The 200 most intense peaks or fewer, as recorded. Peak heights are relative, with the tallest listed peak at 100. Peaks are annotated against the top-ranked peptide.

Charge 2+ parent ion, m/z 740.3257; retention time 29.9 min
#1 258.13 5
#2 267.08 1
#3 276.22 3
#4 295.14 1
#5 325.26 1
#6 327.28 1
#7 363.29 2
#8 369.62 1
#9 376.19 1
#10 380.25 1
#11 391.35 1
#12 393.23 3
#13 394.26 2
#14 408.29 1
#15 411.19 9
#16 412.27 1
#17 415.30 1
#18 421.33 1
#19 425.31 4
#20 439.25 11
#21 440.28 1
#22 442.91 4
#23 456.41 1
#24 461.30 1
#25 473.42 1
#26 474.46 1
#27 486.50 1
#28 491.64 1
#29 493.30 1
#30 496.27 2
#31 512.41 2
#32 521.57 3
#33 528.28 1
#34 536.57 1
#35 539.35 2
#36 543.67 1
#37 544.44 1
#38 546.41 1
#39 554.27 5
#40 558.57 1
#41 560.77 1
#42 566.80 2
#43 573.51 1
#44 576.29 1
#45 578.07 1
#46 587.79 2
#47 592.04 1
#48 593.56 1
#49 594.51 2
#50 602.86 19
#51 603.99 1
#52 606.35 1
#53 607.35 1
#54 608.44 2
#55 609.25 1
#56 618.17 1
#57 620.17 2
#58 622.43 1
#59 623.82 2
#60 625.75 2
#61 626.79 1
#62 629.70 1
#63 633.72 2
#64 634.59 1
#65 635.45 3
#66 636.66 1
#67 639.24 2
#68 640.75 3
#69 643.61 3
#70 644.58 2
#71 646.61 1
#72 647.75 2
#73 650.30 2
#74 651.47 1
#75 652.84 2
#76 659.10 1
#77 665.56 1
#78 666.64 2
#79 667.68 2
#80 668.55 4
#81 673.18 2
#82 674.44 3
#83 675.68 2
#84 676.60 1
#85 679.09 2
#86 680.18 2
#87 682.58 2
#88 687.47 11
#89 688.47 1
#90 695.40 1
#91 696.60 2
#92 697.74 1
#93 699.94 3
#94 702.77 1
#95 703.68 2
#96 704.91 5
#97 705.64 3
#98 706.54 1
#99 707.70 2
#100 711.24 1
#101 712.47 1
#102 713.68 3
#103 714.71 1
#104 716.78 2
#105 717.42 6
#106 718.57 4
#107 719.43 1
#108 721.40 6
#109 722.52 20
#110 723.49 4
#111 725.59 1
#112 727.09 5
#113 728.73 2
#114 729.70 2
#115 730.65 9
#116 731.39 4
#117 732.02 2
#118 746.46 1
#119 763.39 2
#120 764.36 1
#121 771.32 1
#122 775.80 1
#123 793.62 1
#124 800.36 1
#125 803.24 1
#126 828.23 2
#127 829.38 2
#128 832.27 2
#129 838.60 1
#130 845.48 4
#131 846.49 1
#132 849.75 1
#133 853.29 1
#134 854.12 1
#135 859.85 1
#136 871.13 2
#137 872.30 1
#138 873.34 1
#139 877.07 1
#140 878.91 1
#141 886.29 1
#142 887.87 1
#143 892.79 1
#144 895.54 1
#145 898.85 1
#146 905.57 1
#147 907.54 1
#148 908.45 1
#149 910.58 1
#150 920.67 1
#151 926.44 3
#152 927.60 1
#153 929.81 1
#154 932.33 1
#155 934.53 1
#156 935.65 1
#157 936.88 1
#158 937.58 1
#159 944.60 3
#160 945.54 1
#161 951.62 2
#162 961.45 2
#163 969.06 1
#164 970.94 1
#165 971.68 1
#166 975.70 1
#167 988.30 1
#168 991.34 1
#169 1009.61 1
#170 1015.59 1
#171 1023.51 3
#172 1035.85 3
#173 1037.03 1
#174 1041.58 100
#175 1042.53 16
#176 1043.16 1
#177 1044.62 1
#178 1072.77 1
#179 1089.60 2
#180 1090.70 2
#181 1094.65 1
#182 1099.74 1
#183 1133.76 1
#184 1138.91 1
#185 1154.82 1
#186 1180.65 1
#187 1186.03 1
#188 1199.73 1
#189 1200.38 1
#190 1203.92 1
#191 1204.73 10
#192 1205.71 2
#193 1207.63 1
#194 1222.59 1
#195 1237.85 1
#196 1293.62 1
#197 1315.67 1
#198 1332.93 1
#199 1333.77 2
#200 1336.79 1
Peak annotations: 554.27 is y4, 717.42 is y5, 845.48 is y6, 944.60 is y7, 1041.58 is y8, 1204.73 is y9, 602.86 is y9^2, 668.55 is y10^2, 439.25 is b4, 635.45 is b6, 763.39 is b7, 1089.60 is b9, 1023.51 is y8-18, 411.19 is a4, 731.39 is precursor-18^2, 440.28 is b4 13C, 764.36 is b7 13C, 846.49 is y6 13C, 945.54 is y7 13C, 1042.53 is y8 13C, 1090.70 is b9 13C, 1205.71 is y9 13C
Top hit: GSMYPVQYYDEK - almost certain, 99%
Calculated mass: 1478.6388 Da
Error: -1.3 ppm
From protein: Uncharacterized protein YbyB (ybyB, O31441)
Position in protein: 73-84
Species: Bacillus subtilis
Termini: one end was not made by the enzyme
Residues whose order the peaks leave open: G1-S2, D10-K12

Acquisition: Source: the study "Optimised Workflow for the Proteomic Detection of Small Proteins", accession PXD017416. Biological source: Bacillus subtilis subsp. subtilis str. 168. Recorded for this sample: strain: 168 trp+; material: cells (intracellular proteins); extract: Lys-C digest; method: LTQ Orbitrap Elite, CID. Ions fragmented via CID. Fragment m/z values are accurate only to about 0.5.